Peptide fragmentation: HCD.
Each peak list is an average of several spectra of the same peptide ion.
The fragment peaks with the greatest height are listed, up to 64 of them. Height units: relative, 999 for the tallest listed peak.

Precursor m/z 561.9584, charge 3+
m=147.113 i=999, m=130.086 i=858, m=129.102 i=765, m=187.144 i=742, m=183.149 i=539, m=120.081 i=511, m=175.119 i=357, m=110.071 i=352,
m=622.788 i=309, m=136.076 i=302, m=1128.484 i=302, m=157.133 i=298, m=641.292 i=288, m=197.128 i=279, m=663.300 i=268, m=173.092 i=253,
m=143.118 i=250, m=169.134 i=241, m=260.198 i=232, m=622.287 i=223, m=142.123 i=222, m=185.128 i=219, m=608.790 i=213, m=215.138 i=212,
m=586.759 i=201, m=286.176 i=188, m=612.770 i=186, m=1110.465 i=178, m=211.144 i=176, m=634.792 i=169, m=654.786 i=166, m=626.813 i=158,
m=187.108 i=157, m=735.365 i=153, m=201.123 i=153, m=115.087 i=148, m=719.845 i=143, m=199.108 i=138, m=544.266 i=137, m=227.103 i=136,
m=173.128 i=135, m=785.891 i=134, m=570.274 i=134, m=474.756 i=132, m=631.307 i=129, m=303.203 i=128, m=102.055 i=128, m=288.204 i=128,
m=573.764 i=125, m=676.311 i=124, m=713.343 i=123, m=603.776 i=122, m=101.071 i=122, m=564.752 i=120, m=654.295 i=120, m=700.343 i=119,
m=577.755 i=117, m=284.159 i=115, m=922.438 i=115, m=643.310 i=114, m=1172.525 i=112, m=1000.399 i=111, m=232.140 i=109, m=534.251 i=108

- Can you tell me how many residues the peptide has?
  It contains 15 residues.

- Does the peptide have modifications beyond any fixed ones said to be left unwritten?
  Yes. Modification(s): a potassium ion in place of a proton on E9.

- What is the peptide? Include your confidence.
  ITAILPVTEFEEGVK plus a potassium ion in place of a proton (+37.956 Da), site not determined - confident, 99%

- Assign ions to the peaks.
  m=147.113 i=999 y1, m=130.086 i=858 y1-NH3, m=129.102 i=765 y1-H2O, m=187.144 i=742 a2, m=183.149 i=539 ?, m=120.081 i=511 immonium F, m=175.119 i=357 ?, m=110.071 i=352 ?,
m=622.788 i=309 ?, m=136.076 i=302 ?, m=1128.484 i=302 ?, m=157.133 i=298 ?, m=641.292 i=288 ?, m=197.128 i=279 b2-H2O, m=663.300 i=268 ?, m=173.092 i=253 ?,
m=143.118 i=250 ?, m=169.134 i=241 ?, m=260.198 i=232 ?, m=622.287 i=223 ?, m=142.123 i=222 ?, m=185.128 i=219 ?, m=608.790 i=213 ?, m=215.138 i=212 b2,
m=586.759 i=201 y10^2+, m=286.176 i=188 b3, m=612.770 i=186 ?, m=1110.465 i=178 ?, m=211.144 i=176 ?, m=634.792 i=169 y11-NH3^2+, m=654.786 i=166 ?, m=626.813 i=158 ?,
m=187.108 i=157 ?, m=735.365 i=153 y13^2+, m=201.123 i=153 ?, m=115.087 i=148 ?, m=719.845 i=143 ?, m=199.108 i=138 ?, m=544.266 i=137 y5-NH3, m=227.103 i=136 ?,
m=173.128 i=135 ?, m=785.891 i=134 y14^2+, m=570.274 i=134 ?, m=474.756 i=132 ?, m=631.307 i=129 ?, m=303.203 i=128 y3, m=102.055 i=128 immonium E, m=288.204 i=128 ?,
m=573.764 i=125 ?, m=676.311 i=124 ?, m=713.343 i=123 ?, m=603.776 i=122 ?, m=101.071 i=122 ?, m=564.752 i=120 ?, m=654.295 i=120 ?, m=700.343 i=119 ?,
m=577.755 i=117 y10-H2O^2+, m=284.159 i=115 ?, m=922.438 i=115 ?, m=643.310 i=114 y11^2+, m=1172.525 i=112 y10, m=1000.399 i=111 ?, m=232.140 i=109 ?, m=534.251 i=108 ?

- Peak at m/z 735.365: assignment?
  m/z 735.365 is labelled y13^2+, which refers to the last 13 residues (AILPVTEFEEGVK), charge 2+.